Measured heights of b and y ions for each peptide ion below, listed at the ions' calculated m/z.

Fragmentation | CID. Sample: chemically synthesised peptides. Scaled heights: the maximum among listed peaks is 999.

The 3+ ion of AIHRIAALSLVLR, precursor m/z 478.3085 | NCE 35
175.1190 109 y1
185.1284 86 b2
194.1394 3 y3(2+)
239.6479 10 b4(2+)
250.6814 10 y4(2+)
288.2030 54 y2
294.1974 38 y5(2+)
296.1899 24 b5(2+)
322.1874 24 b3
331.7085 128 b6(2+)
350.7394 34 y6(2+)
367.2270 126 b7(2+)
386.2580 44 y7(2+)
387.2714 170 y3
421.7766 68 y8(2+)
423.7690 156 b8(2+)
467.2851 292 b9(2+)
500.3555 94 y4
523.8271 41 b10(2+)
556.3691 24 y10(2+)
573.3613 55 b11(2+)
587.3875 231 y5
591.3726 33 b5
624.8986 999 y11(2+)
629.9033 22 b12(2+)
662.4097 23 b6
700.4716 48 y6
733.4468 75 b7
771.5087 65 y7
842.5458 54 y8
846.5308 35 b8
933.5629 9 b9
955.6299 1 y9
1046.6470 2 b10
1111.7310 1 y10

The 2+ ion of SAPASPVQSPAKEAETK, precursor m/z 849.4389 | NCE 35
248.1605 13 y2
256.1292 15 b3
327.1663 6 b4
377.2031 5 y3
414.1983 14 b5
437.2375 1 y8(2+)
448.2402 25 y4
511.2511 2 b6
544.7828 2 y10(2+)
577.2828 18 y5
594.3170 5 y11(2+)
610.3195 10 b7
642.8433 176 y12(2+)
661.3409 2 b14(2+)
686.3594 128 y13(2+)
705.3777 13 y6
721.8779 10 y14(2+)
725.8622 6 b15(2+)
738.3781 13 b8
770.4043 999 y15(2+)
776.3861 22 b16(2+)
776.4149 22 y7
805.9229 22 y16(2+)
825.4101 21 b9
873.4677 79 y8
922.4629 17 b10
960.4996 94 y9
993.5000 5 b11
1088.5582 36 y10
1121.5950 8 b12
1187.6266 13 y11
1250.6376 25 b13
1284.6794 249 y12
1321.6747 19 b14
1371.7114 45 y13
1442.7485 16 y14
1450.7173 73 b15
1539.8013 5 y15
1551.7649 10 b16

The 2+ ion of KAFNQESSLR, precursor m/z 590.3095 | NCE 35
175.1190 52 y1
200.1394 51 b2
288.2030 42 y2
296.1585 2 y5(2+)
347.2078 78 b3
360.1878 3 y6(2+)
375.2350 99 y3
417.2092 23 y7(2+)
446.7116 5 b8(2+)
461.2507 50 b4
462.2671 552 y4
490.7434 46 y8(2+)
503.2536 4 b9(2+)
526.2620 27 y9(2+)
718.3519 148 b6
719.3682 490 y6
805.3839 36 b7
833.4112 610 y7
892.4159 49 b8
980.4796 918 y8
1005.5000 145 b9
1051.5167 999 y9

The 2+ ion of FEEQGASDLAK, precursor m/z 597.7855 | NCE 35
218.1499 46 y2
277.1183 506 b2
302.6687 1 y6(2+)
331.1794 68 y7(2+)
331.2340 68 y3
395.2087 8 y8(2+)
406.1609 220 b3
446.2609 101 y4
459.7300 114 y9(2+)
524.2513 34 y10(2+)
533.2930 361 y5
534.2195 303 b4
591.2409 25 b5
604.3301 100 y6
661.3515 787 y7
662.2780 272 b6
749.3101 32 b7
789.4101 367 y8
864.3370 51 b8
918.4527 999 y9
977.4211 46 b9
1047.4952 42 y10
1048.4581 113 b10

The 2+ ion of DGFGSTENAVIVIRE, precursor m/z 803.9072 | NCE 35
304.1616 322 y2
320.1241 20 b3
377.1456 34 b4
400.2554 11 y7(2+)
417.2456 364 y3
457.2769 5 y8(2+)
464.1776 31 b5
516.3140 999 y4
565.2253 22 b6
572.3220 3 y10(2+)
629.3981 688 y5
644.3488 27 y12(2+)
694.2679 53 b7
717.8830 58 y13(2+)
728.4665 274 y6
730.3806 187 b14(2+)
746.3937 41 y14(2+)
799.5036 9 y7
808.3108 3 b8
879.3479 120 b9
913.5466 212 y8
978.4163 302 b10
1042.5891 149 y9
1091.5004 460 b11
1143.6368 164 y10
1190.5688 264 b12
1230.6688 67 y11
1287.6903 131 y12
1303.6528 350 b13
1434.7587 1 y13
1459.7540 1 b14
1491.7802 1 y14

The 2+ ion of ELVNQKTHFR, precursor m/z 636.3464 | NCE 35
243.1339 272 b2
322.1874 299 y2
342.2024 65 b3
407.2269 39 b7(2+)
408.7274 52 y6(2+)
456.2453 56 b4
459.2463 582 y3
465.7488 452 y7(2+)
515.2831 821 y8(2+)
549.2905 116 b9(2+)
560.2939 999 y4
571.8251 802 y9(2+)
584.3038 138 b5
688.3889 464 y5
712.3988 90 b6
813.4465 104 b7
816.4475 312 y6
930.4904 511 y7
950.5054 131 b8
1029.5588 230 y8
1097.5739 131 b9
1142.6429 139 y9

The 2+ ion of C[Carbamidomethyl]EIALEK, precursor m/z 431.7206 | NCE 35
147.1128 67 y1
230.6419 2 y4(2+)
276.1554 123 y2
287.1840 15 y5(2+)
290.0805 407 b2
389.2395 170 y3
403.1646 215 b3
460.2766 536 y4
474.2017 77 b4
573.3607 999 y5
587.2858 59 b5
702.4033 81 y6
716.3284 77 b6

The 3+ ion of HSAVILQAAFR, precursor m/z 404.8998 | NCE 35
175.1190 52 y1
197.1159 14 y3(2+)
198.1055 4 b4(2+)
225.0982 6 b2
232.6344 42 y4(2+)
254.6475 48 b5(2+)
296.1353 6 b3
296.6637 309 y5(2+)
311.1896 999 b6(2+)
322.1874 153 y2
353.2057 316 y6(2+)
375.2189 472 b7(2+)
393.2245 502 y3
395.2037 250 b4
409.7478 7 y7(2+)
410.7374 242 b8(2+)
446.2560 229 b9(2+)
459.2820 46 y8(2+)
464.2616 758 y4
494.8005 16 y9(2+)
508.2878 803 b5
519.7902 23 b10(2+)
592.3202 376 y5
621.3719 237 b6
705.4042 29 y6
749.4304 57 b7
818.4883 1 y7
820.4676 1 b8
891.5047 2 b9